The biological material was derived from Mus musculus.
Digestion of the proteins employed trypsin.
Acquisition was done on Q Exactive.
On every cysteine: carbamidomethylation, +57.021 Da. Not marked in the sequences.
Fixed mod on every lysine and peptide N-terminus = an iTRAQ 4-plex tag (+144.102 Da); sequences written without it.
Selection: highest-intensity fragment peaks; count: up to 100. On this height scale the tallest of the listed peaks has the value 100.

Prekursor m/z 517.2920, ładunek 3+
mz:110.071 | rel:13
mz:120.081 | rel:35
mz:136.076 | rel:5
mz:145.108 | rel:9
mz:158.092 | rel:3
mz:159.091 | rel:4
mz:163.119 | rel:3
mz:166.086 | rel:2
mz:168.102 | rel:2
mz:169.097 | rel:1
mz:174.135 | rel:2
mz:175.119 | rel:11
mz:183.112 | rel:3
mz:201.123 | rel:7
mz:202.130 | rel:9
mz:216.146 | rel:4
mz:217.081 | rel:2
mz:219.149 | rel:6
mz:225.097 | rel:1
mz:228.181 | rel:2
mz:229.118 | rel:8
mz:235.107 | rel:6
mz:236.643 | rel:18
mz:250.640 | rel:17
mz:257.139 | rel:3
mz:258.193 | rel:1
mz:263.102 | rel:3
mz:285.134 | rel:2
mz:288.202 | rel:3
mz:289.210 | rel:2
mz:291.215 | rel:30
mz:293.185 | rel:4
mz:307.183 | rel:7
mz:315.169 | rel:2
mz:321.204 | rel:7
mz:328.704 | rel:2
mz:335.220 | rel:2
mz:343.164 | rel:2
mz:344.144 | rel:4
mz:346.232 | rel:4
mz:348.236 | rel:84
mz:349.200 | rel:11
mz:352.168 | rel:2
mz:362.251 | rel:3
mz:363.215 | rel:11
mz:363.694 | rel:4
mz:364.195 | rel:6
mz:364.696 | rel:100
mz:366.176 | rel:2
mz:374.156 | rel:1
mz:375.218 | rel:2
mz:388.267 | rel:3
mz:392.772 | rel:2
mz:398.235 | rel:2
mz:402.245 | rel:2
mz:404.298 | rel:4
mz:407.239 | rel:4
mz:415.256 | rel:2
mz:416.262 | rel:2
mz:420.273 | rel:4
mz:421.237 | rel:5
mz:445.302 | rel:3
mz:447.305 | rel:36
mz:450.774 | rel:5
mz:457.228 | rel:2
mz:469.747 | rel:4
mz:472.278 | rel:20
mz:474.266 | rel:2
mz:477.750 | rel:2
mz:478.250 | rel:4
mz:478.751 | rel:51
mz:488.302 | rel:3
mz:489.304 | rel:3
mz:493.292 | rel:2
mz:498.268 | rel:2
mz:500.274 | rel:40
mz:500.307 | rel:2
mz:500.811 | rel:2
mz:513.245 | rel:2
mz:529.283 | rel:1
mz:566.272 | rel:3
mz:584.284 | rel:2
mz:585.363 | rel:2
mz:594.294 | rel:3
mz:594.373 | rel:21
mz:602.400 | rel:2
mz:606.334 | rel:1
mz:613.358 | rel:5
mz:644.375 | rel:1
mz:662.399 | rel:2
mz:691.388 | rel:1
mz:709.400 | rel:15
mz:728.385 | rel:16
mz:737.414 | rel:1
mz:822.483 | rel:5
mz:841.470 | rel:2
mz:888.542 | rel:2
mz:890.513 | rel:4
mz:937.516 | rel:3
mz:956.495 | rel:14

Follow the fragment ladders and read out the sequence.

Precursor at m/z 517.2920 and 3+, hence neutral mass 1548.854 Da.

y-ion series, C-terminus onward, starting at 19.018 (water plus a proton):
y1 291.215: +272.197 = K(+144.10)
y2 348.236: +57.021 = G
y3 447.305: +99.069 = V
y4 594.373: +147.068 = F
y5 709.400: +115.027 = D
y6 822.483: +113.083 = L/I
y7 937.516: +115.033 = D
The whole peptide (MH+) lies 612.35 above the last y ion, matching a gap (residues unknown)

The b ions, taken from the N-terminus, build up from a proton (1.007):
b1 216.146: +215.139 = A with the terminal +144.10
b2 363.215: +147.069 = F
b3 500.274: +137.059 = H
b4 613.358: +113.084 = L/I
b5 728.385: +115.027 = D
b6 841.470: +113.085 = L/I
b7 956.495: +115.025 = D

matched_peptide = AFHLDLDFVGK; calculated_mass = 1548.854 Da. These steps cannot tell L from I.

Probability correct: 0.99
Labelled peaks:
291.215: y1
348.236: y2
447.305: y3
594.373: y4
709.400: y5
822.483: y6
937.516: y7
216.146: b1
363.215: b2
500.274: b3
250.640: b3++
613.358: b4
307.183: b4++
728.385: b5
364.696: b5++
841.470: b6
421.237: b6++
956.495: b7
478.751: b7++
691.388: y5-H2O
469.747: b7-H2O++
335.220: a2
472.278: a3
585.363: a4
201.123: internal LD-CO
229.118: internal LD
235.107: internal DF-CO
257.139: internal FH-CO
263.102: internal DF
285.134: internal FH
344.144: internal DLD
366.176: internal HLD
457.228: internal LDLD
513.245: internal FHLD
110.071: H immonium
120.081: F immonium
145.108: cleaved tag